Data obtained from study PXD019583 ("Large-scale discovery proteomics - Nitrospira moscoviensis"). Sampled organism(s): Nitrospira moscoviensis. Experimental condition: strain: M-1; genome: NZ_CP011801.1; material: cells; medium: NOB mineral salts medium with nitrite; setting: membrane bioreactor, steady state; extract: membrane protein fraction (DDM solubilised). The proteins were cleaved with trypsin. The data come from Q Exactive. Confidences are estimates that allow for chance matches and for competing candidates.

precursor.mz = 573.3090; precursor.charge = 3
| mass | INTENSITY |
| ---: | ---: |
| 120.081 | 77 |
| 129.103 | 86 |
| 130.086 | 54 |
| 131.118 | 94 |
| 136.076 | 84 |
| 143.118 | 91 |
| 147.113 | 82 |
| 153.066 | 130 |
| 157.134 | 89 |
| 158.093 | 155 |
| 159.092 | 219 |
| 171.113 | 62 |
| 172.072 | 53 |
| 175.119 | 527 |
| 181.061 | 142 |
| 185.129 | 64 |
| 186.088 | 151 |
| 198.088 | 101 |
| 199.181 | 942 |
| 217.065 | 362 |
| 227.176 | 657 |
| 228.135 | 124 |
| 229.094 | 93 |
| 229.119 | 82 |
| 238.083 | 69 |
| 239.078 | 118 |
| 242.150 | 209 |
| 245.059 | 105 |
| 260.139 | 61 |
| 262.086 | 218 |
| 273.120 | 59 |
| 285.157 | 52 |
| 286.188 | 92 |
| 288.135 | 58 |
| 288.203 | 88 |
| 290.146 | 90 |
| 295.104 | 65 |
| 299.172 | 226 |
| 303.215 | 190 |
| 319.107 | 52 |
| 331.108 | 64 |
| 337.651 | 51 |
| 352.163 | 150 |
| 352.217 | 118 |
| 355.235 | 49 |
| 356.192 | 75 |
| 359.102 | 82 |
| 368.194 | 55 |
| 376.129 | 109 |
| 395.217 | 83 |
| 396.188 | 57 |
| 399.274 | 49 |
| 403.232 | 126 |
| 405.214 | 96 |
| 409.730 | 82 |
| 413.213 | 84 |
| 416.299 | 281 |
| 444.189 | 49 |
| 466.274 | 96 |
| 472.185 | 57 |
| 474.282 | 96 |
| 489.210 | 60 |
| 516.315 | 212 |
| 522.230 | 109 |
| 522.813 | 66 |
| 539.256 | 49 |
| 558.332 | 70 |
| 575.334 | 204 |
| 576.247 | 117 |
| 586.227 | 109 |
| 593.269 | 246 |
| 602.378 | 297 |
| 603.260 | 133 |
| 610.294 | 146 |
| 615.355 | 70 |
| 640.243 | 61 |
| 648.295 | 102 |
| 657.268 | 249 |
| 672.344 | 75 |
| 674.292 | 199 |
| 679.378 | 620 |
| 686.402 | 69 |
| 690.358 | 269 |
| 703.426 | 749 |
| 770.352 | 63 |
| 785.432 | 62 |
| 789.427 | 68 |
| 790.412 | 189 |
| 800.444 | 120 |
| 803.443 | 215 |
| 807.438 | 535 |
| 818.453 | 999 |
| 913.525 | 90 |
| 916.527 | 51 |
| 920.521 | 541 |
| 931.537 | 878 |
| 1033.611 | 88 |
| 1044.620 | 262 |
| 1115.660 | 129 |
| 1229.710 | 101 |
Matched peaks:
y1 +K	147.113
y2 +R	303.215
y3 +I	416.299
y4 +W	602.378
y5 +T	703.426
y5 2+	352.217
y6 +D	818.453
y6 2+	409.730
y7 +L	931.537
y7 2+	466.274
y8 +L	1044.620
y8 2+	522.813
y9 +A	1115.660
y9 2+	558.332
y10 +N	1229.710
y10 2+	615.355
b2 +M[+15.9949]N	262.086
b3 +G	319.107
b4 +G	376.129
b5 +I	489.210
b6 +N	603.260
b7 +A	674.292
y1-H2O	129.103
y1-NH3	130.086
y2-NH3	286.188
y3-NH3	399.274
y5-NH3	686.402
y6-H2O	800.444
y7-H2O	913.525
b2-CH4SO	198.088
b2-NH3	245.059
b4-NH3	359.102
b5-NH3	472.185
b6-CH4SO	539.256
b6-NH3	586.227
b7-CH4SO	610.294
b7-NH3	657.268
b8-NH3	770.352
internal GGI	228.135
internal NGG	229.094
internal GIN	285.157
internal INA	299.172
internal GINA	356.192
W immonium	159.092
Top hit: M[+15.9949]NGGINALLDTWIRK (confidence 99%)
Chemical formula: C75H124N22O22S | Calculated mass: 1716.8981 Da | Explained intensity: 45% | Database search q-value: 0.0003 | Measured neutral mass: 1716.905 Da | Order not fixed by the main ion series: M1-N2
Probable co-eluting peptide: LLIQYLIDR/2 at m/z 573.85, with y1 175.119, b2 227.176, y2 290.146, y3 403.232, y4 516.315, y5 679.378, y6 807.438, y7 920.521, y8 1033.611